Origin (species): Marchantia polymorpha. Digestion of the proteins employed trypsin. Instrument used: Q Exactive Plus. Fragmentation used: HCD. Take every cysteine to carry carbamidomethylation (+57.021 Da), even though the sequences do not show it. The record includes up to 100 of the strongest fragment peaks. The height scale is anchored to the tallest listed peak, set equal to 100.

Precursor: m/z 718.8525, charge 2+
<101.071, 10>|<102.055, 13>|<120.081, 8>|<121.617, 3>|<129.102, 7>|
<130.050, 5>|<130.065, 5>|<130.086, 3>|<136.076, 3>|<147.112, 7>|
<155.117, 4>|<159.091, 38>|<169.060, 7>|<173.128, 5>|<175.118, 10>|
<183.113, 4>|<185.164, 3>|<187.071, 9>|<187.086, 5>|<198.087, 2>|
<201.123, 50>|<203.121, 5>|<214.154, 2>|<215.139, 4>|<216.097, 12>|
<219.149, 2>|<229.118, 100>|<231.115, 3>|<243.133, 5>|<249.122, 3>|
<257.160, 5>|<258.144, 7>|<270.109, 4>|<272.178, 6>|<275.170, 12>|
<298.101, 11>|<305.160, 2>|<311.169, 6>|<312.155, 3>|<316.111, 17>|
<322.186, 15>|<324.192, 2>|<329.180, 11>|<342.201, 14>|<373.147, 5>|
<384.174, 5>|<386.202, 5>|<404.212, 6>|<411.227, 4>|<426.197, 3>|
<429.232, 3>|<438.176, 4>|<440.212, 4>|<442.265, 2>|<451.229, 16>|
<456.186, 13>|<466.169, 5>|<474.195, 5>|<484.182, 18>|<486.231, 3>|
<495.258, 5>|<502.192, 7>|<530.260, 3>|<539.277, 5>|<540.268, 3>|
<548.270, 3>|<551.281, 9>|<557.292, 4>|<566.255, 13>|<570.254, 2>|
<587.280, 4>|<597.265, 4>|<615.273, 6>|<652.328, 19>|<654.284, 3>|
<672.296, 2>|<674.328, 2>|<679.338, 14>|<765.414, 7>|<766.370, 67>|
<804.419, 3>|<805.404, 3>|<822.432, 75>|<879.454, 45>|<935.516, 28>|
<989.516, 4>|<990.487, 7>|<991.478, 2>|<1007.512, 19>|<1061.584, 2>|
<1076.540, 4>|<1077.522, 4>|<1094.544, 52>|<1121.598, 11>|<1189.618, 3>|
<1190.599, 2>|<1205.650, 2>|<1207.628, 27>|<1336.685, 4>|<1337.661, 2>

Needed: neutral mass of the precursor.
1435.690 Da, from (m/z − 1.00728) × 2.

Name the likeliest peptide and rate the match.
EGEWLGLTFEQK
Estimated probability: 0.90
Next best: none close

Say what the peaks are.
147.112: y1 +K | 275.170: y2 +Q | 404.212: y3 +E | 551.281: y4 +F | 652.328: y5 +T | 765.414: y6 +L | 822.432: y7 +G | 935.516: y8 +L | 1121.598: y9 +W | 187.071: b2 +EG | 316.111: b3 +E | 502.192: b4 +W | 615.273: b5 +L | 672.296: b6 +G | 129.102: y1-H2O | 130.086: y1-NH3 | 257.160: y2-H2O | 258.144: y2-NH3 | 386.202: y3-H2O | 804.419: y7-H2O | 805.404: y7-NH3 | 169.060: b2-H2O | 298.101: b3-H2O | 484.182: b4-H2O | 597.265: b5-H2O | 654.284: b6-H2O | 102.055: a1 | 474.195: a4 | 587.280: a5 | 373.147: internal GEW | 486.231: internal GEWL | 101.071: immonium Q | 120.081: immonium F | 159.091: immonium W
Looks chimeric with: VELSQLSLDEFR, 2+, precursor 718.37. Ions: 175.118: y1 | 229.118: b2 | 322.186: y2 | 342.201: b3 | 429.232: b4 | 451.229: y3 | 557.292: b5 | 566.255: y4 | 679.338: y5 | 766.370: y6 | 879.454: y7 | 1007.512: y8 | 1094.544: y9 | 1207.628: y10